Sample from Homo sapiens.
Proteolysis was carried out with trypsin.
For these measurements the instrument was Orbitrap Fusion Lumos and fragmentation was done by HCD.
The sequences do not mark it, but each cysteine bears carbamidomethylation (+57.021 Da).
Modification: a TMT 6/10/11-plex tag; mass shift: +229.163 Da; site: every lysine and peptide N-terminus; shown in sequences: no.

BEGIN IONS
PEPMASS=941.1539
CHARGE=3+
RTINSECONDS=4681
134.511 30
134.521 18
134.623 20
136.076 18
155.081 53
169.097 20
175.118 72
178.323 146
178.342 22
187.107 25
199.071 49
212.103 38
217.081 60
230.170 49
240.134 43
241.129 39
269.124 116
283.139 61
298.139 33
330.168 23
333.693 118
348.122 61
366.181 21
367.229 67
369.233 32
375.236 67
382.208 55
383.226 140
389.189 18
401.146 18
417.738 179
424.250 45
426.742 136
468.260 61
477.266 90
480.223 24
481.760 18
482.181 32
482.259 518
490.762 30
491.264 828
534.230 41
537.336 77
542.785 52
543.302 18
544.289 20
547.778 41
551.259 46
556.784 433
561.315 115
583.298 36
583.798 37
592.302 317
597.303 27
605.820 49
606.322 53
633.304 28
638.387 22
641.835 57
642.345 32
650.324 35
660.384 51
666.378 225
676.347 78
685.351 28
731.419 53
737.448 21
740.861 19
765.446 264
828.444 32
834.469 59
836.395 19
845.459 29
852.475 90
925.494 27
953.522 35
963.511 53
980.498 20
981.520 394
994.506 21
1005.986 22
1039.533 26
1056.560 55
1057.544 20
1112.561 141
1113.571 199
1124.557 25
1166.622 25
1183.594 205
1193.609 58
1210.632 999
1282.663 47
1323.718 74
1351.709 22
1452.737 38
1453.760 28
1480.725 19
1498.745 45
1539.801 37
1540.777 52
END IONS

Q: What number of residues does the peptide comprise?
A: 24 residues in total.

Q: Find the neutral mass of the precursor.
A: 2820.440 Da, calculated as (m/z − 1.00728) × 3.

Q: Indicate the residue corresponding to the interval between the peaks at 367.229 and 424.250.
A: A gap of 57.021 fits glycine (G), residue mass 57.021.

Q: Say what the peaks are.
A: 155.081 [internal PG], 169.097 [internal VS-H2O], 175.118 [y1], 187.107 [internal VS], 199.071 [internal SE-H2O], 212.103 [internal NP], 217.081 [internal SE], 230.170 [tag ion], 269.124 [internal PGN], 283.139 [internal PNA], 330.168 [internal SEL], 333.693 [b4^2+], 348.122 [internal SEM], 367.229 [b1], 375.236 [y3], 382.208 [internal LPGN], 383.226 [b5^2+], 417.738 [b6-H2O^2+], 424.250 [b2], 426.742 [b6^2+], 480.223 [internal PGNPN], 482.259 [b7-H2O^2+], 491.264 [b7^2+], 537.336 [b3], 543.302 [y4-H2O], 544.289 [y4-NH3], 547.778 [b8-H2O^2+], 551.259 [internal PGNPNA], 556.784 [b8^2+], 561.315 [y4], 583.298 [b9-H2O^2+], 583.798 [b9-H2O^2+ isotope], 592.302 [b9^2+], 597.303 [y11-NH3^2+], 605.820 [y11^2+], 606.322 [y11^2+ isotope], 638.387 [a4], 641.835 [b10^2+], 660.384 [y5], 666.378 [b4], 676.347 [b11-H2O^2+], 685.351 [b11^2+], 731.419 [y6], 737.448 [a5], 740.861 [b12-H2O^2+], 765.446 [b5], 828.444 [y7-NH3], 834.469 [b6-H2O], 845.459 [y7], 852.475 [b6], 925.494 [y8-NH3], 953.522 [a7], 963.511 [b7-H2O], 980.498 [b17-NH3^2+], 981.520 [b7], 1039.533 [y9-NH3], 1056.560 [y9], 1112.561 [b8], 1113.571 [y10], 1183.594 [b9], 1193.609 [y11-NH3], 1210.632 [y11], 1282.663 [b10], 1323.718 [y12], 1480.725 [b12-H2O], 1498.745 [b12], 1539.801 [y14]

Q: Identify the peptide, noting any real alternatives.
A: HGLEVSEMAVSELPGNPNAVWTVR (prob. 99%)